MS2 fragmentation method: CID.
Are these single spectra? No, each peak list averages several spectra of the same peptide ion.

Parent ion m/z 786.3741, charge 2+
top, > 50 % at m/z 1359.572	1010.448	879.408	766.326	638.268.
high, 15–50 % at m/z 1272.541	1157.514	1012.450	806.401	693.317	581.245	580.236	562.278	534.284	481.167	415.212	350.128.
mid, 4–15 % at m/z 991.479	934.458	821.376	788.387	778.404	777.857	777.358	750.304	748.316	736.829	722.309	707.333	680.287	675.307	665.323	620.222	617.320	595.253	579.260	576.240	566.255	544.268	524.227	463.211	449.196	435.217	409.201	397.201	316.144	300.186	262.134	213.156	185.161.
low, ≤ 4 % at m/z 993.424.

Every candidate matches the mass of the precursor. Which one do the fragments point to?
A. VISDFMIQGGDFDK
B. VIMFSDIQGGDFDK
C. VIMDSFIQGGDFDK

VISDFMIQGGDFDK, listed as A. Matching b and y ions: 22 for A, 15 for B and 15 for C.

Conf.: 99%
Peak annotations:
a2+	185.161
b2+	213.156
y2+	262.134
b3+	300.186
internal ISD	316.144
internal SDF	350.128
b4-H2O+	397.201
y3+	409.201
b4+	415.212
internal ISDF	463.211
internal SDFM	481.167
y4+	524.227
a5+	534.284
b5-H2O+	544.268
b5+	562.278
y10++	579.260
y5+	581.245
y6+	638.268
a6+	665.323
b6-H2O+	675.307
y12++	680.287
b6+	693.317
y13++	736.829
y7-H2O+	748.316
y7+	766.326
precursor-H2O++	777.358
precursor-NH3++	777.857
a7+	778.404
b7-H2O+	788.387
b7+	806.401
y8+	879.408
b8+	934.458
b9+	991.479
y9-NH3+	993.424
y9+	1010.448
y10+	1157.514
y11+	1272.541
y12+	1359.572